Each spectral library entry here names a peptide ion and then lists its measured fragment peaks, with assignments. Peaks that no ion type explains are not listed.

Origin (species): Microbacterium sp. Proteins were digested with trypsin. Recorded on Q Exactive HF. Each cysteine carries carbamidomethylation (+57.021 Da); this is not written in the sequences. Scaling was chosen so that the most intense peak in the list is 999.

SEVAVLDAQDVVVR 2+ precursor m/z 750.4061
143.118	105	int(VA-CO)
171.113	221	int(VA)
175.119	384	y1
189.087	256	a2
217.082	639	b2
270.183	78	int(VAV)
274.187	309	y2
316.150	571	b3
369.178	95	b4-H2O
373.255	92	y3
387.187	433	b4
468.244	76	b5-H2O
472.324	110	y4
486.256	94	b5
786.444	385	y7
901.480	600	y8
1014.559	999	y9
1113.638	374	y10
1184.664	394	y11
Probability: 99%

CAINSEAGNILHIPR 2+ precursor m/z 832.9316
133.043	104	a1
175.119	141	y1
204.079	370	a2
232.075	801	b2
272.172	999	y2
345.159	473	b3
385.253	310	y3
522.318	290	y4
635.400	113	y5
919.549	266	y8
990.579	384	y9
1119.628	271	y10
1206.654	328	y11
1303.683	110	y12-NH3
1320.702	679	y12
1393.677	90	b13
Probability: 99%